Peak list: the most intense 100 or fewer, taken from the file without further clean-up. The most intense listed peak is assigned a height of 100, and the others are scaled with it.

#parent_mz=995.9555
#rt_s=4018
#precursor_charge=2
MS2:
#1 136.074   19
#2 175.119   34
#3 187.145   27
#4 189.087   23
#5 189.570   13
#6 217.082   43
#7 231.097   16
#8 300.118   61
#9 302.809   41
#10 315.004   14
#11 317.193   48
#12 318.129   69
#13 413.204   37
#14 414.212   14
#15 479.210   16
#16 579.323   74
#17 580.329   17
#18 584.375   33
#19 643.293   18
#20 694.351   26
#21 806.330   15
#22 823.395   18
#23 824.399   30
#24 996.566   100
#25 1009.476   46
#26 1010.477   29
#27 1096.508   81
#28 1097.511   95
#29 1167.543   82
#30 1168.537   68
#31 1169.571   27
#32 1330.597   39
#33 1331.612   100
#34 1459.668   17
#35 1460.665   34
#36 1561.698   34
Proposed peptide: TDTLTEYASWEDYVAAR [99%]
Modifications: none
Monoisotopic mass: 1989.8956 Da
Precursor mass error: +0.4 ppm
Intensity explained: 65%
Backbone bonds with an ion: 11 of 16
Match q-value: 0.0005
Neutral mass: 1989.896 Da
Annotated peaks: 136.074: Y immonium | 175.119: y1 | 189.087: a2 | 217.082: b2 | 231.097: int TE | 300.118: b3-H2O | 317.193: y3 | 318.129: b3 | 413.204: b4-H2O | 579.323: y5 | 580.329: y5 isotope | 643.293: b6-H2O | 694.351: y6 | 823.395: y7 | 1009.476: y8 | 1010.477: y8 isotope | 1096.508: y9 | 1097.511: y9 isotope | 1167.543: y10 | 1168.537: y10 isotope | 1330.597: y11

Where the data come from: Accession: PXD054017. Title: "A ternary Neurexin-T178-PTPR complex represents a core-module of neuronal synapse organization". Organisms in this study: Mus musculus and Rattus norvegicus. Peptides were generated by digestion with trypsin.